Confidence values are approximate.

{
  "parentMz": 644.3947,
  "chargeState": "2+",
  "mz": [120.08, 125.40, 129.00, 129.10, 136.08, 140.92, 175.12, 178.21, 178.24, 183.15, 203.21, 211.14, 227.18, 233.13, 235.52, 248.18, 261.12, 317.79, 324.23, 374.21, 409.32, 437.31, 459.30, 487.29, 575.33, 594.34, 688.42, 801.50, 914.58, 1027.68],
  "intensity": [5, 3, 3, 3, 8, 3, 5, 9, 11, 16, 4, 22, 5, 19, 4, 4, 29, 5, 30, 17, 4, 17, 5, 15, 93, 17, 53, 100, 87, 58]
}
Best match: YPLLLLPVFGR
How sure: 99%
Other contenders: none
Chemical formula: C65H102N14O13
Calculated monoisotopic mass: 1286.7751 Da
Observed mass: 1286.775 Da
Assignments: 120.08 (imm(F)), 136.08 (imm(Y)), 175.12 (y1), 183.15 (int. PL-CO), 211.14 (int. PL), 227.18 (int. LL), 233.13 (a2), 261.12 (b2), 324.23 (int. PLL), 374.21 (b3), 437.31 (int. PLLL), 459.30 (a4), 487.29 (b4), 575.33 (y5), 688.42 (y6), 801.50 (y7), 914.58 (y8), 1027.68 (y9)

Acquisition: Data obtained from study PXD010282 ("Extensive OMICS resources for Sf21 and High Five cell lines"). The study covers Spodoptera frugiperda and Trichoplusia ni. Sample conditions: strain: High Five; material: cells; extract: tryptic peptides, high pH reversed-phase prefractionated; method: MaxQuant Andromeda peak list, HCD FTMS. The enzyme used for digestion was trypsin. The peak lists were processed by MaxQuant, which moves fragments of known charge to their 1+ m/z.